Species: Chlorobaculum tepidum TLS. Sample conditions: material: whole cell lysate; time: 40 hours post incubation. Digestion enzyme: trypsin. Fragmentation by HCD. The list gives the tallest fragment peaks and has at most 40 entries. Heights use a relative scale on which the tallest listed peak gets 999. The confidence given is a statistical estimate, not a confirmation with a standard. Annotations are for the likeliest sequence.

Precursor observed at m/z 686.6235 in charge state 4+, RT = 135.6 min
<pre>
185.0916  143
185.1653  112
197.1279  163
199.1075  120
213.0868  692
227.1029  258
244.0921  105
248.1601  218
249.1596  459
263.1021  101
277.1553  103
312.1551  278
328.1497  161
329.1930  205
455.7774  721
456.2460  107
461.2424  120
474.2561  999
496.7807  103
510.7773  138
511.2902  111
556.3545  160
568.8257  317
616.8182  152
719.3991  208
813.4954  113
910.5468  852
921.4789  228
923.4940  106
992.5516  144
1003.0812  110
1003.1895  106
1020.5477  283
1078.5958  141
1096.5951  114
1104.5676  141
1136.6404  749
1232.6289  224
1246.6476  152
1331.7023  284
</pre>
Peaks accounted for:
185.0916,internal PD-28
197.1279,internal VP
199.1075,internal PE-28
213.0868,internal PD
227.1029,internal PE
244.0921,internal DQ
249.1596,a2
277.1553,b2
312.1551,internal PDV
329.1930,y3
455.7774,y9^2
456.2460,internal VIDQ
511.2902,y10-18^2
556.3545,y5
568.8257,y11^2
719.3991,y20^3
813.4954,y8
910.5468,y9
1078.5958,y20^2
1136.6404,y11
First choice: YLPDVPPDRVIDQVPEPGSIVKPGR
Certainty: probable
Not ruled out: none found
Chemical formula: C124H199N33O37 | Share of listed intensity explained: 60% | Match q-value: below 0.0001 | Order not fixed by the main ion series: Y1-L2, P3-V5, P6-V14, P15-E16, G18-I20, V21-K22, P23-R25